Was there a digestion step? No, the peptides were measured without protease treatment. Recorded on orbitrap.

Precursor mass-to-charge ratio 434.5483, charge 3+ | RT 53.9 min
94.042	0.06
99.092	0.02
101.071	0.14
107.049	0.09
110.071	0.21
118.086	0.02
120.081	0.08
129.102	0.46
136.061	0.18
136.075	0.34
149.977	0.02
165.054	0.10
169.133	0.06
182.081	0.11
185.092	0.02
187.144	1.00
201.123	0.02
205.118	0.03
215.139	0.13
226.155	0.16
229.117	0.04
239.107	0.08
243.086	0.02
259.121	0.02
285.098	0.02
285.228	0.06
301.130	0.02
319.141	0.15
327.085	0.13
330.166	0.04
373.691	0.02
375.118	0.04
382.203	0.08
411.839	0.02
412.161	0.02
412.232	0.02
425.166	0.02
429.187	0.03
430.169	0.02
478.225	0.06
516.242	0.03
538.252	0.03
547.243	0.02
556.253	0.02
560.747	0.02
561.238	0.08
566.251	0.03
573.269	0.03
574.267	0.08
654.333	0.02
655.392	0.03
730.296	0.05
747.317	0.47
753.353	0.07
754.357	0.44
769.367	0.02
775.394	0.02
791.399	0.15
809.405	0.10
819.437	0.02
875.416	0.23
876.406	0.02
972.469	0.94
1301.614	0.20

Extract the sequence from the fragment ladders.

Neutral mass 1300.623 Da (precursor m/z 434.5483, 3+).

y-ion series, C-terminus onward, starting at 19.018 (water plus a proton):
y1 182.081: +163.063 = Y
y2 319.141: +137.060 = H
y4 561.238: +242.097 = a gap that could be N + Q
y5 747.317: +186.079 = W
y6 875.416: +128.099 = K
y7 972.469: +97.053 = P
From the final y ion to the full peptide (MH+): 329.16 = a gap of unknown composition

b-ion series, N-terminus onward, starting at 1.007 (a proton):
b2 215.139: +214.132 = a gap that could be L/I + T
b3 330.166: +115.027 = D

These singly charged ions give only part of the sequence: <214.132>DPKW<242.097>HY.

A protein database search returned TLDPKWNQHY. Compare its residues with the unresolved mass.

TL weighs 214.132, for the gap of 214.132.
NQ weighs 242.102, for the gap of 242.097.
Calculated mass 1300.620 Da; observed 1300.623 Da.

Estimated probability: 99%
Peak identities: 101.071 imm Q, 110.071 imm H, 136.075 imm Y, 182.081 y1, 187.144 a2, 201.123 int. LD-CO, 215.139 b2, 226.155 int. PK, 229.117 int. LD, 301.130 y2-H2O, 319.141 y2, 330.166 b3, 412.232 int. PKW, 429.187 y3-H2O, 430.169 y3-NH3, 478.225 y7-NH3++, 561.238 y4, 566.251 int. WNQH, 654.333 int. PKWNQ, 730.296 y5-NH3, 747.317 y5, 791.399 int. PKWNQH, 875.416 y6, 972.469 y7